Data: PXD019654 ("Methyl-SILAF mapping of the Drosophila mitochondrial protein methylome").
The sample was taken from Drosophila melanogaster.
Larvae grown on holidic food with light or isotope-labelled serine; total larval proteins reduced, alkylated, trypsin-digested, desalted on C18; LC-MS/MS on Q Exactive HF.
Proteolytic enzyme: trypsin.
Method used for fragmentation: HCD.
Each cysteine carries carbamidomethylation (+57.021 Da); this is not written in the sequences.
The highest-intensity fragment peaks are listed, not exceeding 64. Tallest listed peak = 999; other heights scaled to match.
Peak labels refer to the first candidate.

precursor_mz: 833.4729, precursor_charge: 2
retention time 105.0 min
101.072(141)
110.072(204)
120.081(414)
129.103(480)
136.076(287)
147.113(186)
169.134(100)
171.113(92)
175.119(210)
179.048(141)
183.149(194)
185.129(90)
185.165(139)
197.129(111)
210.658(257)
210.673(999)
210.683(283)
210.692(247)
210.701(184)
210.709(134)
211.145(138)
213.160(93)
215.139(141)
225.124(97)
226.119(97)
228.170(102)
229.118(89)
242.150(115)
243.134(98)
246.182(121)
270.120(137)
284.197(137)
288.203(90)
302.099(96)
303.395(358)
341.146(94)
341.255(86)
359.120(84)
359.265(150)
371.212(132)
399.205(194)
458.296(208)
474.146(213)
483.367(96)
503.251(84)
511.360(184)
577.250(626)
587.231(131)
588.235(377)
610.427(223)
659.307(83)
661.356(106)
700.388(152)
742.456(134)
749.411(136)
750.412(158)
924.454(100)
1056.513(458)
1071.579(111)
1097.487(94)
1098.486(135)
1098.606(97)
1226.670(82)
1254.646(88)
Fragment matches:
- y2 +HN, 270.120
- y9, 1056.513
- y11 +VV, 1254.646
- b2 +KV, 228.170
- b3 +I, 341.255
- b5 +AV, 511.360
- b6 +V, 610.427
- b2-17, 211.145
- a5, 483.367
- immonium Q, 101.072
- immonium H, 110.072
- immonium F, 120.081
First choice: KVIAVVPQDSVLFHN
Confidence in the match: likely
Not ruled out: none close